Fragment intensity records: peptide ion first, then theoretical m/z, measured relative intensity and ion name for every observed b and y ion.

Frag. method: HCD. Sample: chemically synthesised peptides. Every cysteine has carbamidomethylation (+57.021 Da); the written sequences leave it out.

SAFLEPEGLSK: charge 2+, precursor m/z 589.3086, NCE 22
147.113; 10 y(1)
159.076; 130 b(2)
234.145; 80 y(2)
306.145; 529 b(3)
404.250; 30 y(4)
419.229; 230 b(4)
436.740; 20 y(8) 2+
510.274; 749 y(9) 2+
545.793; 20 y(10) 2+
548.271; 260 b(5)
630.346; 999 y(6)
759.388; 719 y(7)
872.472; 559 y(8)
944.472; 40 b(9)
1019.541; 220 y(9)

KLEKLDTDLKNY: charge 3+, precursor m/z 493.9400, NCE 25
182.081; 390 y(1)
242.186; 90 b(2)
296.124; 330 y(2)
306.708; 50 b(5) 2+
364.221; 410 b(6) 2+
371.229; 60 b(3)
377.193; 70 y(6) 2+
414.745; 100 b(7) 2+
424.219; 100 y(3)
472.258; 350 b(8) 2+
499.324; 80 b(4)
528.800; 80 b(9) 2+
537.303; 280 y(4)
555.295; 100 y(9) 2+
592.848; 669 b(10) 2+
612.408; 40 b(5)
619.817; 410 y(10) 2+
649.869; 330 b(11) 2+
652.330; 170 y(5)
676.359; 999 y(11) 2+
727.435; 50 b(6)
753.378; 170 y(6)
868.405; 80 y(7)
943.509; 50 b(8)
1056.594; 140 b(9)

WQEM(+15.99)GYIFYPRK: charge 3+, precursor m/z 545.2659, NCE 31
147.113; 70 y(1)
200.637; 20 y(3) 2+
282.169; 60 y(4) 2+
303.214; 20 y(2)
315.145; 80 b(2)
355.703; 110 y(5) 2+
400.267; 579 y(3)
412.245; 50 y(6) 2+
444.188; 20 b(3)
493.777; 30 y(7) 2+
522.287; 60 y(8) 2+
563.330; 490 y(4)
591.223; 20 b(4)
595.805; 50 y(9) 2+
648.245; 120 b(5)
660.326; 140 y(10) 2+
710.398; 999 y(5)
724.356; 90 y(11) 2+
811.308; 100 b(6)
823.482; 290 y(6)
924.392; 50 b(7)
986.546; 20 y(7)
1043.567; 80 y(8)

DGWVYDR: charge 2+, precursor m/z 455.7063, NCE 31
173.056; 80 b(2)
175.119; 340 y(1)
290.146; 90 y(2)
359.135; 150 b(3)
369.682; 20 y(5) 2+
453.209; 869 y(3)
458.203; 20 b(4)
552.278; 999 y(4)
738.357; 160 y(5)
795.378; 70 y(6)

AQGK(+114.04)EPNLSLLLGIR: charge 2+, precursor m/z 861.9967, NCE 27
175.119; 120 y(1)
200.103; 50 b(2)
257.124; 20 b(3)
345.224; 100 y(3)
458.309; 70 y(4)
499.262; 160 b(4)
571.393; 60 y(5)
628.305; 310 b(5)
684.477; 30 y(6)
725.358; 10 b(6)
733.938; 60 y(12) 2+
762.449; 270 y(13) 2+
771.509; 110 y(7)
826.478; 20 y(14) 2+
839.401; 20 b(7)
884.593; 50 y(8)
952.485; 30 b(8)
998.636; 30 y(9)
1095.688; 999 y(10)
1152.601; 30 b(10)
1224.731; 340 y(11)
1265.685; 30 b(11)
1378.769; 40 b(12)
1466.869; 10 y(12)
1523.890; 100 y(13)
1548.874; 20 b(14)

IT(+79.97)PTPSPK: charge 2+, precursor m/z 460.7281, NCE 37
147.113; 100 y(1)
244.166; 999 y(2)
295.105; 130 b(2)
313.679; 80 y(6) 2+
331.198; 200 y(3)
428.250; 939 y(4)
529.298; 380 y(5)
626.351; 480 y(6)